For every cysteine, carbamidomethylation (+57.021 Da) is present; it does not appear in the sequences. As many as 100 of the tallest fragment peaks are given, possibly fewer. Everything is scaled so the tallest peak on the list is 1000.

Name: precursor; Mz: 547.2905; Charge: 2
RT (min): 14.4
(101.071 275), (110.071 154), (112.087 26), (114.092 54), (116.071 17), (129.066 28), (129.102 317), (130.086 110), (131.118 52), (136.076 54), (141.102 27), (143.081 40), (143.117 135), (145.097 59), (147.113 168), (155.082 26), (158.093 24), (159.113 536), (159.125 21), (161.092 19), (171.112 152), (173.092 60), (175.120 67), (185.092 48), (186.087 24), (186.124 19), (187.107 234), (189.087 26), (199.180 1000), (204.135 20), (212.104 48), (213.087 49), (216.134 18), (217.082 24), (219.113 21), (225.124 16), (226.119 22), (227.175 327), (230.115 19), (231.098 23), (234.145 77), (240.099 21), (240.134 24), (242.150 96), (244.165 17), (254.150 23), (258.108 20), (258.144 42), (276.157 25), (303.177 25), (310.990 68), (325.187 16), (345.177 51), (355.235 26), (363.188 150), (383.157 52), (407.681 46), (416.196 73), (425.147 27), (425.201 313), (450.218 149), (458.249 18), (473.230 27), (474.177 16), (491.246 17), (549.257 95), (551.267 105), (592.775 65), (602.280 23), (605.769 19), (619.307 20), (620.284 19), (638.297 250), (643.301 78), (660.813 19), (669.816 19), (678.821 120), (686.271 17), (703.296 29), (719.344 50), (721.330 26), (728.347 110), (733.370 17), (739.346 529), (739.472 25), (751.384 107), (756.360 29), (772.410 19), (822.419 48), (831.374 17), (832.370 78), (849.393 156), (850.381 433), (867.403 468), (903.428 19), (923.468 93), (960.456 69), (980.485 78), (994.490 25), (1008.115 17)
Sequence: LLQTSTSSEK
Confidence: secure, 99%
Other possibilities: -
Formula: C45H80N12O19; Bonds covered: 9 of 9; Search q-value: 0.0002; Measured neutral mass: 1092.566 Da; Residues whose order the peaks leave open: none
Peak labels: 101.071 is immonium Q, 129.102 is y1-H2O, 130.086 is y1-NH3, 147.113 is y1, 161.092 is TS-CO internal, 189.087 is TS internal, 199.180 is a2, 212.104 is QT-H2O internal, 217.082 is SE internal, 227.175 is b2, 230.115 is QT internal, 242.150 is LQ internal, 258.144 is y2-H2O, 276.157 is y2, 345.177 is y3-H2O, 355.235 is b3, 363.188 is y3, 425.201 is y8-H2O(2+), 450.218 is y4, 551.267 is y5, 620.284 is y6-H2O, 638.297 is y6, 721.330 is y7-H2O, 739.346 is y7, 849.393 is y8-H2O, 850.381 is y8-NH3, 867.403 is y8, 980.485 is y9

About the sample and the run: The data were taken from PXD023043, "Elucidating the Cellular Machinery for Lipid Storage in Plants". The material is from Nicotiana benthamiana. Conditions of this sample: material: leaf GFP affinity capture eluate; extract: GFP-Trap pull-down, in-gel trypsin digest. Proteins were subjected to digestion with trypsin. Measured on Q Exactive.